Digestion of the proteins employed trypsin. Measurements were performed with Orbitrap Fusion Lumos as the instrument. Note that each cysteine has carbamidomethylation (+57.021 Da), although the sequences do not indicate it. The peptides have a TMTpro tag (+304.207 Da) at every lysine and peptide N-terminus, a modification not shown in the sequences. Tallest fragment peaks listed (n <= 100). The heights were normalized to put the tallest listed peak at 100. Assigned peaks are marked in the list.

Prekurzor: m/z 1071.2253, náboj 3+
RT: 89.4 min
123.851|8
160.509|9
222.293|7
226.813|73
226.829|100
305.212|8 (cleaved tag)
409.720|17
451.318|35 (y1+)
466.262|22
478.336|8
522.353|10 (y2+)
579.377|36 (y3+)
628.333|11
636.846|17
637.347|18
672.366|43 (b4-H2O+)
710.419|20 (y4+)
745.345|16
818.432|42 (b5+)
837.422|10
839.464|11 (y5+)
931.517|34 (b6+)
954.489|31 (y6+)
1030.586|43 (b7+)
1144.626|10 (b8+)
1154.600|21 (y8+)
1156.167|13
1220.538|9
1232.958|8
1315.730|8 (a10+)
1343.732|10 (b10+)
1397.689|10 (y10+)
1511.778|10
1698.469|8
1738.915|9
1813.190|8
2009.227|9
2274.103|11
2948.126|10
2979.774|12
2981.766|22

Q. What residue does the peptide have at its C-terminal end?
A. Lysine (K).

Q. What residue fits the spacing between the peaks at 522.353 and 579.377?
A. The gap comes to 57.024. The residue that fits is glycine (G), residue mass 57.021.

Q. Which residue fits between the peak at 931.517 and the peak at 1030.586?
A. Measured gap 99.069 versus residue mass 99.068: a match to valine (V).

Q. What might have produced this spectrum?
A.
#1 AEGQQLVNQAMGGILQDSIN(+0.98)EMGAK 99%